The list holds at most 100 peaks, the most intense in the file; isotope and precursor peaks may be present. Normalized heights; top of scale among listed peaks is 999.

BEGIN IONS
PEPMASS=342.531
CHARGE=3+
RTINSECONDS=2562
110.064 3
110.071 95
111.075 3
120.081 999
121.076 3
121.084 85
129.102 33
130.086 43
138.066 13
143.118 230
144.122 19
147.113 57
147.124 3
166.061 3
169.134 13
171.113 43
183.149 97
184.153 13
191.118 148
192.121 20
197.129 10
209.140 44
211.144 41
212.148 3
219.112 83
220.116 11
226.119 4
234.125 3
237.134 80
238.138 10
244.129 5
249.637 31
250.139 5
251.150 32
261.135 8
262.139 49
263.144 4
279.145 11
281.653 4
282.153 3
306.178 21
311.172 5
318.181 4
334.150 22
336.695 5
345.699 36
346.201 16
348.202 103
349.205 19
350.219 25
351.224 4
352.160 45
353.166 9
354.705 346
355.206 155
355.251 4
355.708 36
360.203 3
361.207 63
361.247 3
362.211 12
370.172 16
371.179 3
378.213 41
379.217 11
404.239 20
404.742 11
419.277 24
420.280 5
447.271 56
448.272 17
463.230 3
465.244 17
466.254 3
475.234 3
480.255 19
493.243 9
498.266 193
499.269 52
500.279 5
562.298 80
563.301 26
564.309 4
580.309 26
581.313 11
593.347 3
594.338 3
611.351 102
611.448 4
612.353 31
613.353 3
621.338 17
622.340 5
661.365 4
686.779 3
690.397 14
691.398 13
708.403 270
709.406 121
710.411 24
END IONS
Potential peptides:
* FAVPLHVDK (99%)
Mods: none
Chemical formula: C49H76N12O12
Theoretical neutral mass: 1024.5706 Da
Matched intensity: 93%
Bonds covered: 7 of 8
Protein match: Beta,beta-carotene 15,15'-dioxygenase (BCO1, Q9HAY6)
Position in protein: 359-367
Protein's organism: Homo sapiens
Neutral mass: 1024.571 Da
Stretches of unproven order: F1-A2
Explained peaks: Imm-F = 120.081; y6 2+ = 354.705; y6 = 708.403; AV-CO internal = 143.118; y4 = 498.266; y6 2+ 13C = 355.206; a2 = 191.118; y6 13C = 709.406; PLH internal = 348.202; y5 = 611.351; PL-CO internal = 183.149; Imm-H = 110.071; Imm-F 13C = 121.084; b2 = 219.112; HV internal = 237.134; PLHVD internal = 562.298; y3 = 361.207; y1 = 147.113; VPLH internal = 447.271; y4 13C = 499.269; y2 = 262.139; HVD internal = 352.160; HV-CO internal = 209.140; AV internal = 171.113; y1-NH3 = 130.086; PL internal = 211.144; y6-H2O 2+ = 345.699; y6 2+ 13C2 = 355.708; y1-H2O = 129.102; LH internal = 251.150; y4 2+ = 249.637; y5 13C = 612.353; PLHVD internal 13C = 563.301; LHV internal = 350.219; y6 13C2 = 710.411; y5 2+ = 306.178; a2 13C = 192.121; y7 2+ = 404.239; y4-H2O = 480.255; PLH internal 13C = 349.205; AV-CO internal 13C = 144.122; VPLH internal 13C = 448.272; LHVD internal = 465.244; y6-H2O 2+ 13C = 346.201; y6-H2O = 690.397; y6-H2O 13C = 691.398; VP-CO internal = 169.134; PL-CO internal 13C = 184.153; y3 13C = 362.211; b2 13C = 220.116; y7 2+ 13C = 404.742; HV internal 13C = 238.138; VP internal = 197.129; HVD internal 13C = 353.166; y2-H2O = 244.129; y4 2+ 13C = 250.139; b3 = 318.181; PLHVD internal 13C2 = 564.309; y2 13C = 263.144; LHV internal 13C = 351.224; y5 13C2 = 613.353; Imm-H 13C = 111.075; PL internal 13C = 212.148

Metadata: Sample: Homo sapiens. The sample was digested using trypsin. Fragmentation type: HCD.